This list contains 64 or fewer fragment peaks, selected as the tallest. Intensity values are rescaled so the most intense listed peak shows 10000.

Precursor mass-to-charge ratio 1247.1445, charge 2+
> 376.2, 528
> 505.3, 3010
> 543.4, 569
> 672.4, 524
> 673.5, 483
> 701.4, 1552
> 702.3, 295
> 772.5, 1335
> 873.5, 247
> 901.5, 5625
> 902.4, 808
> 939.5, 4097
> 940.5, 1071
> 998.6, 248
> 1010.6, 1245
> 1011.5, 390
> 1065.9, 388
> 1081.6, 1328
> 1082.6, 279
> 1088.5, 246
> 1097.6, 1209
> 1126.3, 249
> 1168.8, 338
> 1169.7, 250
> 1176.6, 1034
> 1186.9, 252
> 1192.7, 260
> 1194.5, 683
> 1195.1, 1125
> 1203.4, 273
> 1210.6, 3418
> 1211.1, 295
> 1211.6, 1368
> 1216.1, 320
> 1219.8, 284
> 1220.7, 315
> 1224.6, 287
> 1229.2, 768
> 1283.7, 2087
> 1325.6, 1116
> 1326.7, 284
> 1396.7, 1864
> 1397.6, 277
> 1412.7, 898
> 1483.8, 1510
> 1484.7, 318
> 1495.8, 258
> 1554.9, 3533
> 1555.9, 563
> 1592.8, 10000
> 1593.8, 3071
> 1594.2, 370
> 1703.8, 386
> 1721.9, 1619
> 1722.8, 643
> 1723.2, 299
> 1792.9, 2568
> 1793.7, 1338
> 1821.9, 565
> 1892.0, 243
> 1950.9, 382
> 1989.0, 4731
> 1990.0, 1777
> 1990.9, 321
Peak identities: {"y5": 543.4, "y6 +E": 672.4, "y9 +PAV": 939.5, "y10 +A": 1010.6, "y11 +A": 1081.6, "y12 +E": 1210.6, "y13 +D": 1325.6, "y14 +A": 1396.7, "y15 +V": 1495.8, "y16 +P": 1592.8, "y17 +E": 1721.9, "y18 +A": 1792.9, "y19 +V": 1892.0, "y20 +P": 1989.0, "b1 +[TMTpro]-A": 376.2, "b2 +E": 505.3, "b4 +PV": 701.4, "b5 +A": 772.5, "b6 +E": 901.5, "b7 +P": 998.6, "b8 +V": 1097.6, "b9 +A": 1168.8, "b10 +D": 1283.7, "b11 +E": 1412.7, "b12 +A": 1483.8, "b13 +A": 1554.9, "b16 +PAV": 1821.9, "b17 +E": 1950.9, "y12-H2O": 1192.7, "y17-H2O": 1703.8, "a6": 873.5, "b4 M+1": 702.3, "b6 M+1": 902.4, "y9 M+1": 940.5, "y10 M+1": 1011.5, "y11 M+1": 1082.6, "b9 M+1": 1169.7, "y13 M+1": 1326.7, "y14 M+1": 1397.6, "b12 M+1": 1484.7, "b13 M+1": 1555.9, "y16 M+1": 1593.8, "y18 M+1": 1793.7, "y20 M+1": 1990.0}
Top candidate: [TMTpro]-AEPVAEPVADEAAPAVEEAAPR
Certainty: near certain, 99%
Calculated monoisotopic mass: 2492.2719 Da
Mass error: +1.0 ppm
Explained intensity: 87%
Bonds covered: 15 of 21
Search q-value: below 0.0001
Protein's organism: Streptomyces formicae
Measured neutral mass: 2492.274 Da
Order not fixed by the main ion series: P14-V16, E18-R22

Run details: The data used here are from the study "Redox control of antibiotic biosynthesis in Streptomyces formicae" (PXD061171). The sample derives from Streptomyces formicae. Sample conditions: material: whole-cell biomass; medium: SFM agar; time: 5 days growth. Digested with trypsin. Instrument used: Orbitrap Eclipse. Fragmentation used: CID. MS2 resolution: low (0.5 m/z tolerance).